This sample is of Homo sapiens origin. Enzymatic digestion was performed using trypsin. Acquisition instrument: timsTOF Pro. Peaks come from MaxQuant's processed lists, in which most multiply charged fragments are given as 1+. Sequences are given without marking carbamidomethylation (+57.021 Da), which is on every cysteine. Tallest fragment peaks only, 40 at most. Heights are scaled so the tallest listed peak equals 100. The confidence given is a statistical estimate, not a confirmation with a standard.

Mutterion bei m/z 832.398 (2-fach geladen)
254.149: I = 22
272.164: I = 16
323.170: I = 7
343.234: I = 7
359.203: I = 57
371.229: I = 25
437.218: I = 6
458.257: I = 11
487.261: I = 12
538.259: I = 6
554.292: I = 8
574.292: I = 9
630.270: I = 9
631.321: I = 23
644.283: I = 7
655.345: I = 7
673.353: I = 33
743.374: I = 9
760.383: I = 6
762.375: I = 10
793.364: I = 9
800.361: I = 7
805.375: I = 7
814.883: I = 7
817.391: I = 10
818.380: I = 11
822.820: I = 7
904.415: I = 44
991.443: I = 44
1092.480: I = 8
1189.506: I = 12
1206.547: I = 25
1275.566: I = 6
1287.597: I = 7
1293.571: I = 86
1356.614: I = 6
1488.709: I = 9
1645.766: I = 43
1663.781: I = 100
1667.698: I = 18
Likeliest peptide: ASLVSNTSSGEGSQPSR
Est. probability: 0.99
Alternatives: nothing close
Modifications: none; Chemical formula: C65H110N22O29; Monoisotopic mass: 1662.7809 Da; Taxon: Homo sapiens; Cleavage: one end was not made by the enzyme; Residues whose order the peaks leave open: A1-L3, G10-E11, P15-R17
Matched peaks:
y(3)	359.203
y(4)	487.261
y(5)	574.292
y(6)	631.321
y(8)	817.391
y(9)	904.415
y(10)	991.443
y(11)	1092.480
y(12)	1206.547
y(13)	1293.571
b(3)	272.164
b(4)	371.229
b(5)	458.257
b(7)	673.353
b(8)	760.383
y(8)-17	800.361
y(12)-17	1189.506
y(13)-18	1275.566
y(15)-17	1488.709
b(3)-18	254.149
b(6)-18	554.292
b(7)-18	655.345
b(14)-18	1287.597
a(4)	343.234
parent	1663.781